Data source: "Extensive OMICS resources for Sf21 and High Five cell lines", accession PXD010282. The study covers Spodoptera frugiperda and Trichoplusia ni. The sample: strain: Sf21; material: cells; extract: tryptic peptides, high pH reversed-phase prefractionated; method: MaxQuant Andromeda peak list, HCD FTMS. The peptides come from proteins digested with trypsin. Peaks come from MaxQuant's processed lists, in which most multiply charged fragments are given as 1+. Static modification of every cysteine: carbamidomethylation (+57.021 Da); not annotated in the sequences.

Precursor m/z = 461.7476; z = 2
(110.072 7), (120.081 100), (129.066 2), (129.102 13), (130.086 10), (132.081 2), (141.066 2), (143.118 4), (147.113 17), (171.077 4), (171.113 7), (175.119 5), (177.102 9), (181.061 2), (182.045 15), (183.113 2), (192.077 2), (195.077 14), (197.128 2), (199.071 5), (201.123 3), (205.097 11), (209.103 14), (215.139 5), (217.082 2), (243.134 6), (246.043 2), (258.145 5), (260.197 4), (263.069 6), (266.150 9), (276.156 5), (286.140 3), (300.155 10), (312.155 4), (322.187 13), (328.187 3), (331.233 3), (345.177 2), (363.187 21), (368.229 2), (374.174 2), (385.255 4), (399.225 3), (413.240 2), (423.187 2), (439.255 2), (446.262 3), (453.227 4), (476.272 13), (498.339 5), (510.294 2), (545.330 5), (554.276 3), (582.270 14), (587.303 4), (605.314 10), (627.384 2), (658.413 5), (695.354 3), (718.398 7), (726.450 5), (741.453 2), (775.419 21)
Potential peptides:
  FGLEISEK (confidence 0.99)
Formula: C42H67N9O14; Theoretical neutral mass: 921.4807 Da; Mass error: -0.1 ppm; Cleavages seen: 7 of 7; Measured neutral mass: 921.481 Da
Peaks accounted for: 120.08 -> imm(F), 129.10 -> y1-H2O, 130.09 -> y1-NH3, 143.12 -> int GL-CO, 147.11 -> y1, 171.11 -> int GL, 177.10 -> a2, 183.11 -> int IS-H2O, 199.07 -> int SE-H2O, 201.12 -> int IS, 205.10 -> b2, 215.14 -> int LE-CO, 217.08 -> int SE, 243.13 -> int LE, 258.15 -> y2-H2O, 276.16 -> y2, 300.16 -> int GLE, 345.18 -> y3-H2O, 363.19 -> y3, 413.24 -> int GLEI, 476.27 -> y4, 587.30 -> y5-H2O, 605.31 -> y5, 718.40 -> y6, 775.42 -> y7